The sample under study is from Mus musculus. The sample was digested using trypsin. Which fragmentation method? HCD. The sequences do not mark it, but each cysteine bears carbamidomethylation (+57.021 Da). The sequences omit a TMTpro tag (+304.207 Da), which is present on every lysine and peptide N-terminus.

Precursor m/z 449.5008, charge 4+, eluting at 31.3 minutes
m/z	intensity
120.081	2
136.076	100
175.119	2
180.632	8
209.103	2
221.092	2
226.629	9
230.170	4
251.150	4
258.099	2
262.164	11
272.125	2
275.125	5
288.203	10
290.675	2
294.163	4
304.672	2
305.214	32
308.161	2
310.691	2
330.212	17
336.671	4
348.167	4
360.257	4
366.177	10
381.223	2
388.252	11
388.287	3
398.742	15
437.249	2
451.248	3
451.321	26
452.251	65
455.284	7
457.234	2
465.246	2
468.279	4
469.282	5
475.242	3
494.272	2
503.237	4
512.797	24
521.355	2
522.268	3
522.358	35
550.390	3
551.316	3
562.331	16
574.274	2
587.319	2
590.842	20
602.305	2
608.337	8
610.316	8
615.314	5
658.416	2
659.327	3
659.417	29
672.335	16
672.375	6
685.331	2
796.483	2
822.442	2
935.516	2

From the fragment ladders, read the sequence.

The 4+ precursor at m/z 449.5008 corresponds to a neutral mass of 1793.974 Da.

Starting from water plus a proton (19.018), the y series reads from the C-terminus:
y1 451.321: +432.303 = K(+304.21)
y2 522.358: +71.037 = A
y3 659.417: +137.059 = H
y4 796.483: +137.066 = H
From the last y ion to the whole peptide (MH+): 998.50 = a gap, left open

Reading the b ions from the N-terminus, with a proton (1.007) as the start:
b1 452.251: +451.244 = M(+15.99) with the terminal +304.21
b2 615.314: +163.063 = Y
b3 672.335: +57.021 = G

Between the cleavages of b 672.335 and y 796.483, by the precursor mass: 327.17 = a gap, left open

These singly charged ions give only part of the sequence: M(+15.99)YG[gap 327.17]HHAK.

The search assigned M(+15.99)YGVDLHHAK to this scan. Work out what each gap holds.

- VDL: calculated 327.179, observed 327.17
Calculated mass 1793.974 Da; observed 1793.974 Da.

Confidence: secure
Marked peaks:
136.076: Imm-Y
209.103: HA internal
221.092: YG internal
251.150: LH internal
272.125: GVD internal
275.125: HH internal
305.214: tag ion
330.212: y3++
366.177: DLH internal
398.742: y4++
451.321: y1
452.251: b1
455.284: y5++
465.246: VDLH internal
503.237: DLHH internal
512.797: y6++
522.358: y2
551.316: b2-CH4SO
562.331: y7++
587.319: a2
590.842: y8++
608.337: b3-CH4SO
615.314: b2
659.417: y3
672.335: b3
672.375: y9++
796.483: y4
935.516: b6-CH4SO